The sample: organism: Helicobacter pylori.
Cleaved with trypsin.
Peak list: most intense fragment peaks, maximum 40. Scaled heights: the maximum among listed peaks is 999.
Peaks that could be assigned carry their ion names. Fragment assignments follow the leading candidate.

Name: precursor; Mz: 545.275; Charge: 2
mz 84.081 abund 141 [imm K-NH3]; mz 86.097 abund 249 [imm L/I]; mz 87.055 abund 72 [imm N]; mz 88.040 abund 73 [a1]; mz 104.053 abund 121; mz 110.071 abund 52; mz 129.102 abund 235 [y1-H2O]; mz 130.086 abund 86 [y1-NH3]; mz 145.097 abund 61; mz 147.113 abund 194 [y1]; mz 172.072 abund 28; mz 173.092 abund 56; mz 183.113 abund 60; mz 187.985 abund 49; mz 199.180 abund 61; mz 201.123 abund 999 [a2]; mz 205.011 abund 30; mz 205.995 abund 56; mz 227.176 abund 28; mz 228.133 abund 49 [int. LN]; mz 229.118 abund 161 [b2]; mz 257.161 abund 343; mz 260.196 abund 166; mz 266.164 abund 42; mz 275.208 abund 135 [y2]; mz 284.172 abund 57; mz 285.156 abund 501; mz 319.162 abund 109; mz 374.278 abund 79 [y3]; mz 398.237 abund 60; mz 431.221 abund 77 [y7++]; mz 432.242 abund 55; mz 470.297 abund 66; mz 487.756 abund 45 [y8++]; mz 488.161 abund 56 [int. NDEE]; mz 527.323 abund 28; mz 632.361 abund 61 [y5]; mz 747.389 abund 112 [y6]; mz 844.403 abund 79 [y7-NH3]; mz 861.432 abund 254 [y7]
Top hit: DLNDEEVKK
P(correct): 99%
Modifications: none | Chemical formula: C45H76N12O19 | Calculated monoisotopic mass: 1088.5350 Da | Matched intensity: 61% | Cleavages seen: 7 of 8 | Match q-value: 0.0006 | Protein: Anthranilate phosphoribosyltransferase (trpD, P56737) | Order taken from the database: none